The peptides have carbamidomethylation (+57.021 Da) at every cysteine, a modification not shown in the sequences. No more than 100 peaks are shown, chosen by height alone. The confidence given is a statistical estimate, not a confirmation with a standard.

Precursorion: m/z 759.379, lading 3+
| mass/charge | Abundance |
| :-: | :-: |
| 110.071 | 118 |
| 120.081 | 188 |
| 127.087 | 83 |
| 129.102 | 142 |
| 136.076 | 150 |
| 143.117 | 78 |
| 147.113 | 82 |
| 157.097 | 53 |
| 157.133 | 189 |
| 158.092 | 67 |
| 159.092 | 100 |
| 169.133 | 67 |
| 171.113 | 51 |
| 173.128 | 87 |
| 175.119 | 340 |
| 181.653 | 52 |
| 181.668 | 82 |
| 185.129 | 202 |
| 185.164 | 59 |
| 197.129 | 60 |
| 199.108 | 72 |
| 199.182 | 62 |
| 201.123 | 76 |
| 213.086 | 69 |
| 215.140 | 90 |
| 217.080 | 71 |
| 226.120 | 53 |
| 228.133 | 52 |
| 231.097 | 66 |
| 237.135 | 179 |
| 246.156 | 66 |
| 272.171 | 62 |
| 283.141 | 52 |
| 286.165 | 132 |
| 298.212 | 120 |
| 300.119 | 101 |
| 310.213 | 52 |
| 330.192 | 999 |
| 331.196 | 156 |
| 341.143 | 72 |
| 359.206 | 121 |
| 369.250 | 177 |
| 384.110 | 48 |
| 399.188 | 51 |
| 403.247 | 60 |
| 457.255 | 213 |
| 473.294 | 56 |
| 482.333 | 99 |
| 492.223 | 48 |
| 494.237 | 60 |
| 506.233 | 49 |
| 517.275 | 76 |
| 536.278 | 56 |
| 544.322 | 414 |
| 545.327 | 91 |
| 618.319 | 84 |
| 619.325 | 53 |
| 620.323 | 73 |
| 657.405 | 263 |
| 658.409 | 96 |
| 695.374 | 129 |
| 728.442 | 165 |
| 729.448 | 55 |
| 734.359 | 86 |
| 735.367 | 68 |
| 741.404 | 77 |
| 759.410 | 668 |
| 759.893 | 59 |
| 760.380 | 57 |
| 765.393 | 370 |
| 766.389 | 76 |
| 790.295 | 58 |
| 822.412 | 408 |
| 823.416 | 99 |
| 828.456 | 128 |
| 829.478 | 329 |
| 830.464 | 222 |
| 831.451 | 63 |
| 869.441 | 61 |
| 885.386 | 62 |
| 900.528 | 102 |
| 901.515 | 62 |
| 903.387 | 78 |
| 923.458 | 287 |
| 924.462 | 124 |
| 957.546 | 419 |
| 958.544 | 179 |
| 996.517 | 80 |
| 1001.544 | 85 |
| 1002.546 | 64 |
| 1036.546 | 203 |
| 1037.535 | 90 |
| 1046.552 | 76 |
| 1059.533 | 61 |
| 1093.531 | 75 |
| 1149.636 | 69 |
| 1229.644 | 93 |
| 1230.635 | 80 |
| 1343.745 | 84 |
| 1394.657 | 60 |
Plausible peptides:
* TDNDSWAITESVGATALGVAAAR [very strong]
Mods: none
Calculated monoisotopic mass: 2275.1081 Da
Bond coverage: 11 of 22
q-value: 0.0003
Species: Mycobacterium tuberculosis
Stretches of unproven order: T1-D2, N3-A7, T9-V12, G18-A21
Marked peaks: 158.092 (y1-NH3), 159.092 (Imm-W), 175.119 (y1), 217.080 (b2), 228.133 (int(VGA)), 246.156 (y2), 544.322 (y6), 545.327 (y6 13C), 657.405 (y7), 658.409 (y7 13C), 728.442 (y8), 729.448 (y8 13C), 790.295 (b7), 829.478 (y9), 885.386 (b8-H2O), 900.528 (y10), 903.387 (b8), 957.546 (y11), 958.544 (y11 13C)

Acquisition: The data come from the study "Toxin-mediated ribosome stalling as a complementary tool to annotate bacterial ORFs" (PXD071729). The sample originates from Mycobacterium tuberculosis H37Rv. Peptides were produced with trypsin as the protease. Instrument: Orbitrap Eclipse.